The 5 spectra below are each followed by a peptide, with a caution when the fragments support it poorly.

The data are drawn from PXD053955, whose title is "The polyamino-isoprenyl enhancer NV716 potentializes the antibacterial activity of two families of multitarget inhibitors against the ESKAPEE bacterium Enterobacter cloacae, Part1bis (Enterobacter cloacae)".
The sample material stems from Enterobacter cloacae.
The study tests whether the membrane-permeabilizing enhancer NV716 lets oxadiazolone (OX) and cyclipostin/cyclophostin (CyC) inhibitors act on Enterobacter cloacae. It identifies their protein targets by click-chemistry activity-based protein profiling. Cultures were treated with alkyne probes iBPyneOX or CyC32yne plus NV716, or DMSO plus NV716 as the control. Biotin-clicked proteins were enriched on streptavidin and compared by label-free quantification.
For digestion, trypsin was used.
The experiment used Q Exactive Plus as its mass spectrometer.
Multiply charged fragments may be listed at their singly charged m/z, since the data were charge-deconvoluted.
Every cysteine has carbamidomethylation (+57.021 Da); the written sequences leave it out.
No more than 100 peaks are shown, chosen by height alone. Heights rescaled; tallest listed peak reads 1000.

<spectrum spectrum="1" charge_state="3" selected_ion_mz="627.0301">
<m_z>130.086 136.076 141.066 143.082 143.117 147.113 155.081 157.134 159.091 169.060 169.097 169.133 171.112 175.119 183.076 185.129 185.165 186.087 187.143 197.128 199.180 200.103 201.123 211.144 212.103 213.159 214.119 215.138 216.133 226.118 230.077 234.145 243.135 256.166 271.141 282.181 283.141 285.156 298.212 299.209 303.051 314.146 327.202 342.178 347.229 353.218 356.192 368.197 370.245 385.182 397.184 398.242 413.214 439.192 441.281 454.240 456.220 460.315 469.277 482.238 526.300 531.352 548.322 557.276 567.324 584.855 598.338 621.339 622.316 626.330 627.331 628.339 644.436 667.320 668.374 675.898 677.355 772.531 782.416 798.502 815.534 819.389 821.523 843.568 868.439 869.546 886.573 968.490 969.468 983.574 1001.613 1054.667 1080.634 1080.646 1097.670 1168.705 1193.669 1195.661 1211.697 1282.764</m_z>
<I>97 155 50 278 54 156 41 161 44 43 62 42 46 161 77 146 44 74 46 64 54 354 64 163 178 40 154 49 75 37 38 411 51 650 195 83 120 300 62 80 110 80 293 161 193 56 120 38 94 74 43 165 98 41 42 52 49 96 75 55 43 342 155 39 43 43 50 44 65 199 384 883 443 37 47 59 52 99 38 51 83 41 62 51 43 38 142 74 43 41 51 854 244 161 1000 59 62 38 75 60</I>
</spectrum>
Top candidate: AAIAAAQANPNAK[Carbamyl]IALISK
Posterior probability: 90%
Lower-ranked matches: none close
Error: -0.1 ppm
Stretches of unproven order: Q7-A8, P10-N11
Marked peaks: 147.113 is y1, 234.145 is y2, 347.229 is y3, 460.315 is y4, 531.352 is y5, 644.436 is y6, 815.534 is y7, 886.573 is y8, 1097.670 is y10, 143.082 is b2, 256.166 is b3, 327.202 is b4, 398.242 is b5, 469.277 is b6, 668.374 is b8, 782.416 is b9, 130.086 is y1-NH3, 216.133 is y2-H2O, 798.502 is y7-NH3, 869.546 is y8-NH3, 1080.646 is y10-NH3, 299.209 is a4, 370.245 is a5, 441.281 is a6, 157.134 is AI-CO internal, 185.129 is AI internal, 186.087 is AN internal, 200.103 is AQ internal, 201.123 is IS internal, 212.103 is NP internal, 214.119 is AAA internal, 271.141 is AAQ internal, 283.141 is ANP internal, 298.212 is IAL internal, 314.146 is QAN internal, 342.178 is AAAQ internal, 385.182 is AQAN internal, 397.184 is ANPN internal, 454.240 is PNAK[Carbamyl] internal, 567.324 is PNAK[Carbamyl]I internal

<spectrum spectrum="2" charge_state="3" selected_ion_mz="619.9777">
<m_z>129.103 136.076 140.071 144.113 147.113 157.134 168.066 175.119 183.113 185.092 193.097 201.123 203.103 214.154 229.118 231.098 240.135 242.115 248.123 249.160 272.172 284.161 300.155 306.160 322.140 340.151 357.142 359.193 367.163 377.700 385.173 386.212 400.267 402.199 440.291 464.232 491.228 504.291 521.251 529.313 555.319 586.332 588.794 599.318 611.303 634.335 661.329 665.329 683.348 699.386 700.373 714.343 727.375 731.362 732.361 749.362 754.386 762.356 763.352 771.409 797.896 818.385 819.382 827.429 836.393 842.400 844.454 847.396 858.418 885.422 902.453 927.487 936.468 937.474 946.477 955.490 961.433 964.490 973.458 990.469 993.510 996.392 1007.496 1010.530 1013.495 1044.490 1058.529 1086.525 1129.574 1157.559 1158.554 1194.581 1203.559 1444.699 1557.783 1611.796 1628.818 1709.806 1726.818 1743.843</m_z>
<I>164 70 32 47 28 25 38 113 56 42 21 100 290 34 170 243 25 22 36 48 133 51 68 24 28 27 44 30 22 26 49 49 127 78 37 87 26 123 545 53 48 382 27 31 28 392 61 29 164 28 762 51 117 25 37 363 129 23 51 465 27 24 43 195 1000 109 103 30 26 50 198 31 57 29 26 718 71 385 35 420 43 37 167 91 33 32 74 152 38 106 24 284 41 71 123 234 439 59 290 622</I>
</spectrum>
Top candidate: LDALREEQMANGEKPR via the M+1 peak
Posterior probability: 80%
Lower-ranked matches: LDELREAQMANGEKPR via the M+1 peak (10%)
The evidence is split between these peptides.
Marked peaks for the leading candidate: 175.119 is y1, 272.172 is y2, 400.267 is y3, 529.313 is y4, 586.332 is y5, 700.373 is y6, 771.409 is y7, 386.212 is y7++, 902.453 is y8, 1444.699 is y12, 1557.783 is y13, 1628.818 is y14, 1743.843 is y15, 229.118 is b2, 300.155 is b3, 827.429 is b7, 955.490 is b8, 1086.525 is b9, 1157.559 is b10, 683.348 is y6-NH3, 754.386 is y7-NH3, 377.700 is y7-NH3++, 885.422 is y8-NH3, 1013.495 is y9-NH3, 714.343 is y12-NH3++, 1611.796 is y14-NH3, 1726.818 is y15-NH3, 201.123 is a2, 927.487 is a8, 1058.529 is a9, 1129.574 is a10, 1158.554 is b10 M+1

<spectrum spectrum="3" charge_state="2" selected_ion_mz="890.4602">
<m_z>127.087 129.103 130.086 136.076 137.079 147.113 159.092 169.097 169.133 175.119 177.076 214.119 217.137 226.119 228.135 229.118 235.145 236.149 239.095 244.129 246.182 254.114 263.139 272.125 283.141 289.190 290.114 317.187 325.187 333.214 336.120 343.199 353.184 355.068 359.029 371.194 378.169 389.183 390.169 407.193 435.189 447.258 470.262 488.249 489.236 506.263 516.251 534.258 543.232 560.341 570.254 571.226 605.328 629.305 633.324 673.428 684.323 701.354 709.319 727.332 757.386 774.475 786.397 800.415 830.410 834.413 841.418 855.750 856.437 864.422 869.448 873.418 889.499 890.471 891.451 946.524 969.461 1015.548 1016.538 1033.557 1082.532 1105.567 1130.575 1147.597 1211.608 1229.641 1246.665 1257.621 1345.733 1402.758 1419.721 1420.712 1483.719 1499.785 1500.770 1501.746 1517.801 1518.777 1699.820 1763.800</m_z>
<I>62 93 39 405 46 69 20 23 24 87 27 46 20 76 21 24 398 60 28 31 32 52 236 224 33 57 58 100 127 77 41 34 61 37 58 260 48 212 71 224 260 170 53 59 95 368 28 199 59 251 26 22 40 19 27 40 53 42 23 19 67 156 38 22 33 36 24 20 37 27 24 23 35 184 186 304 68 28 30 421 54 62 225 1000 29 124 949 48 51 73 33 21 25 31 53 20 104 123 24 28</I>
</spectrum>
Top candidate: VYS[Formyl]GVVNSGDTILNSVK
Posterior probability: 90%
Lower-ranked matches: none close
Error: +0.5 ppm
Stretches of unproven order: V1-Y2, G9-D10
Marked peaks: 147.113 is y1, 246.182 is y2, 333.214 is y3, 447.258 is y4, 560.341 is y5, 673.428 is y6, 774.475 is y7, 946.524 is y9, 1033.557 is y10, 1147.597 is y11, 1246.665 is y12, 1345.733 is y13, 1402.758 is y14, 263.139 is b2, 378.169 is b3, 435.189 is b4, 534.258 is b5, 633.324 is b6, 129.103 is y1-H2O, 130.086 is y1-NH3, 1015.548 is y10-H2O, 1016.538 is y10-NH3, 1130.575 is y11-NH3, 1229.641 is y12-NH3, 1499.785 is y15-H2O, 1500.770 is y15-NH3, 516.251 is b5-H2O, 873.418 is b9-H2O, 235.145 is a2, 407.193 is a4, 506.263 is a5, 605.328 is a6, 890.471 is precursor++, 214.119 is VN internal, 228.135 is LN internal, 254.114 is S[Formyl]GV-H2O internal, 272.125 is S[Formyl]GV internal, 336.120 is YS[Formyl]G internal, 371.194 is S[Formyl]GVV internal, 136.076 is imm(Y), 137.079 is imm(Y) M+1, 236.149 is a2 M+1

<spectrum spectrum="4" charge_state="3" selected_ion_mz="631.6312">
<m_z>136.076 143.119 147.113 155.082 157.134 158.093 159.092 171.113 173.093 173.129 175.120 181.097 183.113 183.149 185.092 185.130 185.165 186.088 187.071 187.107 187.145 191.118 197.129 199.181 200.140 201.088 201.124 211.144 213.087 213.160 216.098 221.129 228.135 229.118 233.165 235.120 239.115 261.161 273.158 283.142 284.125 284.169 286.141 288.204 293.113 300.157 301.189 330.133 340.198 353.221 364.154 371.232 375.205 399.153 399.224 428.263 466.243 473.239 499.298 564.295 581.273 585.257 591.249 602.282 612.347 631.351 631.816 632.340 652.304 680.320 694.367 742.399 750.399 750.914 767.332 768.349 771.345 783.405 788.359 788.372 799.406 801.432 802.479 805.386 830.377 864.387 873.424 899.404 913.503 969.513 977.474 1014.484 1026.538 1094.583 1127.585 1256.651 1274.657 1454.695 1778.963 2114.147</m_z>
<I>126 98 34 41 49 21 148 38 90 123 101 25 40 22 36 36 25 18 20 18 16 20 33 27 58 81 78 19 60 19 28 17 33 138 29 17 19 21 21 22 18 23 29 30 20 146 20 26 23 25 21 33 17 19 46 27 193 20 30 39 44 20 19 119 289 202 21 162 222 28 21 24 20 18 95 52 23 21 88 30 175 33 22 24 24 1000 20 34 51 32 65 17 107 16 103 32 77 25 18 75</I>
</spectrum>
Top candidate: K[Carbamyl]TAEEWQIPDADGYAR
Posterior probability: 70%
Lower-ranked matches: [Carbamyl]-KTAEEWQIPDADGYAR (15%)
Localization is not certain.
Marked peaks for the leading candidate: 175.120 is y1, 466.243 is y4, 581.273 is y5, 652.304 is y6, 767.332 is y7, 864.387 is y8, 977.474 is y9, 273.158 is b2, 473.239 is b4, 602.282 is b5, 788.359 is b6, 158.093 is y1-NH3, 585.257 is b5-NH3, 899.404 is b7-NH3, 155.082 is TA-H2O internal, 173.093 is TA internal, 183.149 is IP-CO internal, 185.092 is PD-CO internal, 187.071 is DA internal, 201.088 is AE internal, 211.144 is IP internal, 213.087 is PD internal, 284.125 is PDA internal, 330.133 is AEE internal, 399.153 is PDAD internal, 136.076 is imm(Y), 159.092 is imm(W)

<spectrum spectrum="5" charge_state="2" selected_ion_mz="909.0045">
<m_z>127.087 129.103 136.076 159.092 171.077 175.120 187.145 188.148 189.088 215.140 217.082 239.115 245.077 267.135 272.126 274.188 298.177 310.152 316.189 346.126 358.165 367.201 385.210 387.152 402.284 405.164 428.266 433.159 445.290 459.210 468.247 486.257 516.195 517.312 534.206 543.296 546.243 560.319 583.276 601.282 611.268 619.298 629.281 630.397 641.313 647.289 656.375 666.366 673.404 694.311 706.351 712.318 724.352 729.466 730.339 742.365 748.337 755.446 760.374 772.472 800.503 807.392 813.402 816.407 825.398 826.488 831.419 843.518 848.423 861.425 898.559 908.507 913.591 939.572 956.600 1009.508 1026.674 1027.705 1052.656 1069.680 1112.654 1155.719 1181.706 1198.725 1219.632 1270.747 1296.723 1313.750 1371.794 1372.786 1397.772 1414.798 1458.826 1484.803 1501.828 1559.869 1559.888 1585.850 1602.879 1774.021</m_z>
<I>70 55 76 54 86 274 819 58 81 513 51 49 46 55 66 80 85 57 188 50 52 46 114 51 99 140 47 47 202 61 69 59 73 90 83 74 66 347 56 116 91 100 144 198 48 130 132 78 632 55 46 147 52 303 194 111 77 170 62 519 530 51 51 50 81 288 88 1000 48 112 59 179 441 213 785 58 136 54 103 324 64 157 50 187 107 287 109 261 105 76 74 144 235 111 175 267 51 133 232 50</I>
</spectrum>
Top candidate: TITSTDELLAVLDK[Carbamyl]VR
Posterior probability: 90%
Lower-ranked matches: none close
Error: +0.1 ppm
Organism: Enterobacter cloacae
Stretches of unproven order: T1-I2
Marked peaks: 175.120 is y1, 274.188 is y2, 445.290 is y3, 560.319 is y4, 673.404 is y5, 772.472 is y6, 843.518 is y7, 956.600 is y8, 1069.680 is y9, 1198.725 is y10, 1313.750 is y11, 1414.798 is y12, 1501.828 is y13, 1602.879 is y14, 215.140 is b2, 316.189 is b3, 619.298 is b6, 748.337 is b7, 861.425 is b8, 428.266 is y3-NH3, 543.296 is y4-NH3, 656.375 is y5-NH3, 755.446 is y6-NH3, 826.488 is y7-NH3, 939.572 is y8-NH3, 1052.656 is y9-NH3, 1181.706 is y10-NH3, 1296.723 is y11-NH3, 1397.772 is y12-NH3, 1484.803 is y13-NH3, 1585.850 is y14-NH3, 298.177 is b3-H2O, 385.210 is b4-H2O, 486.257 is b5-H2O, 601.282 is b6-H2O, 187.145 is a2, 171.077 is TS-H2O internal, 189.088 is TS internal, 217.082 is TD internal, 245.077 is DE internal, 346.126 is TDE internal, 358.165 is DEL internal, 405.164 is TSTD internal, 433.159 is STDE internal, 459.210 is TDEL internal, 188.148 is a2 M+1